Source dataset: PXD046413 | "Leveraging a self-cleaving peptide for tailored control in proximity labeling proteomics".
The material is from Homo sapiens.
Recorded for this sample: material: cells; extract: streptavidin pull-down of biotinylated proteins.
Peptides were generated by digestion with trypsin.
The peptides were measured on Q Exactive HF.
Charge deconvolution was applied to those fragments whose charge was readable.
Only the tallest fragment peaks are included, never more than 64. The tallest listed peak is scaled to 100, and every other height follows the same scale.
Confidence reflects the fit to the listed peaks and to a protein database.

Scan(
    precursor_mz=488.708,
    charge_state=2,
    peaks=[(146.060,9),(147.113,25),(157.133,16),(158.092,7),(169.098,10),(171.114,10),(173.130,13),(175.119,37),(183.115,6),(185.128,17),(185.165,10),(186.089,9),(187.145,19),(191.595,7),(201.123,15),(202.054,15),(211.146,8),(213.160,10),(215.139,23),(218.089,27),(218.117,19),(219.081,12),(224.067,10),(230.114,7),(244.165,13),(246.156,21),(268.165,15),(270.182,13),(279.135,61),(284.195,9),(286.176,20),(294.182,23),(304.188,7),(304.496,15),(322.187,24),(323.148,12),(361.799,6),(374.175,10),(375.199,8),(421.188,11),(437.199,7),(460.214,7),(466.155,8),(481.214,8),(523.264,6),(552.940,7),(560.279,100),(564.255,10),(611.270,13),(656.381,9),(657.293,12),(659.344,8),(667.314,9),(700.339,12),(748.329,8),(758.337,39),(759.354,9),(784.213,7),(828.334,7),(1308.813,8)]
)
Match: AM(ox)FDSDFK
Conf.: fairly high, 90%
Monoisotopic mass: 975.4008 Da
Backbone bonds with an ion: 4 of 7
Precursor neutral mass: 975.401 Da
Order not fixed by the main ion series: A1-M2, D4-D6
Labelled peaks: 147.113 (y1), 294.182 (y2), 611.270 (y5), 758.337 (y6), 219.081 (b2)